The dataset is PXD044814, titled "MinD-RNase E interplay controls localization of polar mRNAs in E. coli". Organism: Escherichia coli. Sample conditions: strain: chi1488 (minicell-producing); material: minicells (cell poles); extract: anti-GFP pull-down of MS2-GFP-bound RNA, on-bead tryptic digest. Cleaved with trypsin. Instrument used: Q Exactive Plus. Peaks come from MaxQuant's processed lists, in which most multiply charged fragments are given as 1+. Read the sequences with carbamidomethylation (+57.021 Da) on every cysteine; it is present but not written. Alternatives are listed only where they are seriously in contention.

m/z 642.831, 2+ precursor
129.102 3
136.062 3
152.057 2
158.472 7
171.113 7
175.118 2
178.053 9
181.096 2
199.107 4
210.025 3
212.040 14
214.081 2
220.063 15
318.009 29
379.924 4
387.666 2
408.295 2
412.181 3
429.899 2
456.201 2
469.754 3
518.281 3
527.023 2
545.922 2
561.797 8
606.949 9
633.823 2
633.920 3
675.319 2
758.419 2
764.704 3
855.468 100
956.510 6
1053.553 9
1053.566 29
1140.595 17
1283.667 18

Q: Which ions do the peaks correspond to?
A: PT-28 internal (171.113) | y1 (175.118) | PT-18 internal (181.096) | PT internal (199.107) | b3-18 (214.081) | b5-18 (412.181) | y8-18^2+ (469.754) | y9-18^2+ (518.281) | y10-18^2+ (561.797) | prec-18^2+ (633.823) | y6 (758.419) | y7 (855.468) | y8 (956.510) | y9 (1053.566) | y10 (1140.595)

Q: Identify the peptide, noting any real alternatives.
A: GSSPTPQQDLVR
Est. probability: 0.99

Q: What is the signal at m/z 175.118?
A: That's y1 at m/z 175.118, in other words the last residue (R), charge 1+.

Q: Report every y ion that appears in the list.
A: y1, y6, y7, y8, y9 and y10.